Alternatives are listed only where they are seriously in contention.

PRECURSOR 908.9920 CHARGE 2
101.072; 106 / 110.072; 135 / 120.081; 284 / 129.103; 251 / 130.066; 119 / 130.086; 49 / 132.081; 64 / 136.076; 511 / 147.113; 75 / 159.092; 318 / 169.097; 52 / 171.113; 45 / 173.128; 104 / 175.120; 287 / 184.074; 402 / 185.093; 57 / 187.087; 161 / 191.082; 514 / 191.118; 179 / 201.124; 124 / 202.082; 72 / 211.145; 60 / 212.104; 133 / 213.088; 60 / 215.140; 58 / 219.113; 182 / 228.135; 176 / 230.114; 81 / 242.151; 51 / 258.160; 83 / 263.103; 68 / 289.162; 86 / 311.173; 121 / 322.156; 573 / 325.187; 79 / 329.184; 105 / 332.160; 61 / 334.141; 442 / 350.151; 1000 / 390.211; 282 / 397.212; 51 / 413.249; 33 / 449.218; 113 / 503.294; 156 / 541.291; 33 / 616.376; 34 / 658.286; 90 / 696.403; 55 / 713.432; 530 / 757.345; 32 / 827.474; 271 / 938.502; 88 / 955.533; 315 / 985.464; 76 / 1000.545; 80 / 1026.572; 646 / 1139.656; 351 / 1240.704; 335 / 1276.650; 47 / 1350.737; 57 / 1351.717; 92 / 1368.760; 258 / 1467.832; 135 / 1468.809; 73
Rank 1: YWVQTLAQNPLLTNR
Reliability: firm, 99%
Chemical formula: C83H129N23O23
Theoretical neutral mass: 1815.9632 Da
Bonds covered: 13 of 14
Protein: COP9 signalosome complex subunit 5 (csn-5, Q7RXX8)
Taxon: Neurospora crassa
Observed mass: 1815.969 Da
Residues whose order the peaks leave open: Y1-W2
What each peak is:
101.072; 106 <imm(Q)> / 110.072; 135 <?> / 120.081; 284 <?> / 129.103; 251 <?> / 130.066; 119 <?> / 130.086; 49 <?> / 132.081; 64 <?> / 136.076; 511 <imm(Y)> / 147.113; 75 <?> / 159.092; 318 <imm(W)> / 169.097; 52 <?> / 171.113; 45 <?> / 173.128; 104 <?> / 175.120; 287 <y1> / 184.074; 402 <?> / 185.093; 57 <?> / 187.087; 161 <?> / 191.082; 514 <?> / 191.118; 179 <?> / 201.124; 124 <?> / 202.082; 72 <?> / 211.145; 60 <int(PL)> / 212.104; 133 <int(NP)> / 213.088; 60 <?> / 215.140; 58 <int(TL)> / 219.113; 182 <?> / 228.135; 176 <int(VQ)> / 230.114; 81 <int(QT)> / 242.151; 51 <?> / 258.160; 83 <?> / 263.103; 68 <?> / 289.162; 86 <y2> / 311.173; 121 <int(VQT-H2O)> / 322.156; 573 <a2> / 325.187; 79 <int(NPL)> / 329.184; 105 <int(VQT)> / 332.160; 61 <?> / 334.141; 442 <?> / 350.151; 1000 <b2> / 390.211; 282 <y3> / 397.212; 51 <?> / 413.249; 33 <?> / 449.218; 113 <b3> / 503.294; 156 <y4> / 541.291; 33 <?> / 616.376; 34 <y5> / 658.286; 90 <?> / 696.403; 55 <y6-NH3> / 713.432; 530 <y6> / 757.345; 32 <?> / 827.474; 271 <y7> / 938.502; 88 <y8-NH3> / 955.533; 315 <y8> / 985.464; 76 <?> / 1000.545; 80 <?> / 1026.572; 646 <y9> / 1139.656; 351 <y10> / 1240.704; 335 <y11> / 1276.650; 47 <?> / 1350.737; 57 <?> / 1351.717; 92 <?> / 1368.760; 258 <y12> / 1467.832; 135 <y13> / 1468.809; 73 <?>

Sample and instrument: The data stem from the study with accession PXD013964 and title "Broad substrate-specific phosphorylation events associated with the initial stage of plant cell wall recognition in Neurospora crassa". The sample under study is from Neurospora crassa. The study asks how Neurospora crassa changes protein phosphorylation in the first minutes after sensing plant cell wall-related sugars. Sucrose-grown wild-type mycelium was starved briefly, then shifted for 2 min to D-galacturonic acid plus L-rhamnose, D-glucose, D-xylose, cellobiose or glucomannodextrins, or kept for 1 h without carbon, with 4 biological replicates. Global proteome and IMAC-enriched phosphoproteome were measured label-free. Recorded for this sample: strain: FGSC 2489; genotype: wild type; medium: Vogel's salts, pre-grown on 2% sucrose; treatment: D-xylose; dose: 2 mM; time: 2 minute. Proteins were digested with trypsin. Mass spectrometer: Q Exactive.